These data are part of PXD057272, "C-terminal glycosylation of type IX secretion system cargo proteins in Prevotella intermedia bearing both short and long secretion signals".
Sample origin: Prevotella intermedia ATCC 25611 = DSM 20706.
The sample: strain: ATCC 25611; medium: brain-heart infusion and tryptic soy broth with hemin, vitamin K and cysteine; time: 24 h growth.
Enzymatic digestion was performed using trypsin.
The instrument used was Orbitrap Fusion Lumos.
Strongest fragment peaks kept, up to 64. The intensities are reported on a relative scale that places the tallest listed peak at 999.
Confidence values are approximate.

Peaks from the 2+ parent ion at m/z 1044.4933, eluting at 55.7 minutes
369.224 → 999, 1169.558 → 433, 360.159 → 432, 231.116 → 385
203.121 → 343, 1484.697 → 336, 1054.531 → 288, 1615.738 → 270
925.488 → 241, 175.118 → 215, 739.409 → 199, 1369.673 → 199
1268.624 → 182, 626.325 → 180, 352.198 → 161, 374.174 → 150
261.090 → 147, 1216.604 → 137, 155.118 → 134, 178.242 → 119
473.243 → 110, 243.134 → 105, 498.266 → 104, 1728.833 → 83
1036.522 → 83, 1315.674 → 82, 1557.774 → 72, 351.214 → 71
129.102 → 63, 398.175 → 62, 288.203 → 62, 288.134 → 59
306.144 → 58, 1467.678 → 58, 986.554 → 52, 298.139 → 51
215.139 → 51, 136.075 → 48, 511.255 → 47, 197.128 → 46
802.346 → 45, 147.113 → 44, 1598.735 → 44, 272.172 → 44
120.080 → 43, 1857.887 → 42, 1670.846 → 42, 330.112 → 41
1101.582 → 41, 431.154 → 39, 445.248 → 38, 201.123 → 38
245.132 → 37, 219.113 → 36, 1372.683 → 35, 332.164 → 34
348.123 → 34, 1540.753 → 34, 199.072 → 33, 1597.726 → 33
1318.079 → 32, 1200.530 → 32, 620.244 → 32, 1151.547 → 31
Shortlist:
1) VMELMDTVDEWIQEPPR: 0.99
Calculated monoisotopic mass: 2086.9704 Da
Error: +0.8 ppm
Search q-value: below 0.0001
Protein's organism: Prevotella intermedia
Precursor neutral mass: 2086.972 Da
Order not shown by the fragments: V1-M2
Fragment matches: 175.118 = y1, 201.123 = int. TV, 203.121 = a2, 215.139 = int. EL-CO, 231.116 = b2, 243.134 = int. EL, 245.132 = int. LM, 261.090 = int. ME, 272.172 = y2, 330.112 = int. MDT-H2O, 332.164 = a3, 348.123 = int. MDT, 351.214 = y3-H2O, 352.198 = y3-NH3, 360.159 = b3, 369.224 = y3, 374.174 = int. MEL, 431.154 = int. DEW, 445.248 = a4, 473.243 = b4, 498.266 = y4, 626.325 = y5, 739.409 = y6, 802.346 = b7-H2O, 925.488 = y7, 1036.522 = y8-H2O, 1054.531 = y8, 1151.547 = y9-H2O, 1169.558 = y9, 1268.624 = y10, 1369.673 = y11, 1467.678 = y12-NH3, 1484.697 = y12, 1597.726 = y13-H2O, 1598.735 = y13-H2O 13C, 1615.738 = y13, 1728.833 = y14
Likely also present: AFSILNQVDDEELVEVIR (2+), giving 219.113 = b2, 288.203 = y2, 306.144 = b3, 986.554 = y8, 1101.582 = y9, 1216.604 = y10, 1315.674 = y11, 1557.774 = y13